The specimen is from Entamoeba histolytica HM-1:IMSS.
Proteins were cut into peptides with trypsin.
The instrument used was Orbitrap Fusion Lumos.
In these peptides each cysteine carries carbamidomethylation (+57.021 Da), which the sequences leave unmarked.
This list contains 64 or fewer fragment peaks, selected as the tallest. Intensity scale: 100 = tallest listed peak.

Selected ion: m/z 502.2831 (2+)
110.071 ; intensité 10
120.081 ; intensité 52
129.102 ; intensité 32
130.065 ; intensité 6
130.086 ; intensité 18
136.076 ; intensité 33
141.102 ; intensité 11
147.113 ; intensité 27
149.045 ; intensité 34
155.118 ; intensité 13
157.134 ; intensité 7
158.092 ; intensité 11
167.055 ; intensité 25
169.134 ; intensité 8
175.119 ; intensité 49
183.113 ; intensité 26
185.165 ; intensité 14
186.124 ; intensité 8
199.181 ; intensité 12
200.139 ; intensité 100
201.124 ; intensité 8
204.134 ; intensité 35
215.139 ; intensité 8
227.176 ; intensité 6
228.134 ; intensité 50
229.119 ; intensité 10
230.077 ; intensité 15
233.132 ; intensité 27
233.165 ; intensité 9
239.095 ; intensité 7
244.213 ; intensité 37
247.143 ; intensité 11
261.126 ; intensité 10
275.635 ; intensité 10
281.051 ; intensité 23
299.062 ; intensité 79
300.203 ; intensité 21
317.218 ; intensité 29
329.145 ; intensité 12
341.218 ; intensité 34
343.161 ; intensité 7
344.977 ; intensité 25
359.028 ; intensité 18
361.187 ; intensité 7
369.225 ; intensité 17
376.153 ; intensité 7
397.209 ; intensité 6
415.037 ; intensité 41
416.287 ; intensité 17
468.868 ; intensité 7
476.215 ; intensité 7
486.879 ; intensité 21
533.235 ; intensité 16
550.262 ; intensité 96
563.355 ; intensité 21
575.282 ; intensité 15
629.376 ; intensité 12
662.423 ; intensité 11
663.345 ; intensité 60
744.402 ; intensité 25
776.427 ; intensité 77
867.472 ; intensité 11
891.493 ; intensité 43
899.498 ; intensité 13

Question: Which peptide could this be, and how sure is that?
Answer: NLLLPYDR
Estimated probability: 0.95

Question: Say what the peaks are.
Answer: 136.076 = immonium Y | 158.092 = y1-NH3 | 175.119 = y1 | 200.139 = a2 | 228.134 = b2 | 275.635 = y4++ | 341.218 = b3 | 376.153 = internal PYD | 533.235 = y4-NH3 | 550.262 = y4 | 663.345 = y5 | 776.427 = y6

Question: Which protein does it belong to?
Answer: Cullin, putative (EHI_148160, C4LSY6), residues 119 to 126.